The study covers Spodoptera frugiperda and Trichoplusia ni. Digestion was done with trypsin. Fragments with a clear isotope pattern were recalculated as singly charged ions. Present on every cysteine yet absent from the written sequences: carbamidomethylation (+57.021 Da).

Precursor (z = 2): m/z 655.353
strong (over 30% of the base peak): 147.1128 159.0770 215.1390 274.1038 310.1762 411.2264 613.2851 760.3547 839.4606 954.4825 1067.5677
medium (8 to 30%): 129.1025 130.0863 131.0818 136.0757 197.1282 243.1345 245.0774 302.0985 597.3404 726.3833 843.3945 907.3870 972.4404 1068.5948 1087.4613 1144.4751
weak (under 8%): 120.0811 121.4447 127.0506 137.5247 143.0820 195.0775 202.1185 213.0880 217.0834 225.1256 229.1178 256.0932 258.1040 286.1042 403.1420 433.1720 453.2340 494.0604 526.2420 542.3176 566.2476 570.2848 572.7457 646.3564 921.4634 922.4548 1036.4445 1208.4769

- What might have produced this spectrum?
  EIIDLEAHLEK
Est. probability: 99%

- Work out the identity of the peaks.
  [(147.11, "y1"), (597.34, "y5"), (726.38, "y6"), (839.46, "y7"), (954.48, "y8"), (1067.57, "y9"), (243.13, "b2"), (921.46, "b8"), (129.10, "y1-18"), (130.09, "y1-17"), (411.23, "y7-18^2+"), (225.13, "b2-18"), (453.23, "b4-18"), (215.14, "a2"), (646.36, "prec-18^2+"), (229.12, "int(ID)")]

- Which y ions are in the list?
  y1, y5, y6, y7, y8 and y9.

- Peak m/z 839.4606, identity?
  It is y7 at m/z 839.4606: the last 7 residues (LEAHLEK), charge 1+.

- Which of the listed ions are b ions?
  b2 and b8.

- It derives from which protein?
  V-type proton ATPase subunit a (LOC118268152, A0A9R0EBH8, Spodoptera frugiperda), residues 93 to 103 (shared; other genes: 2).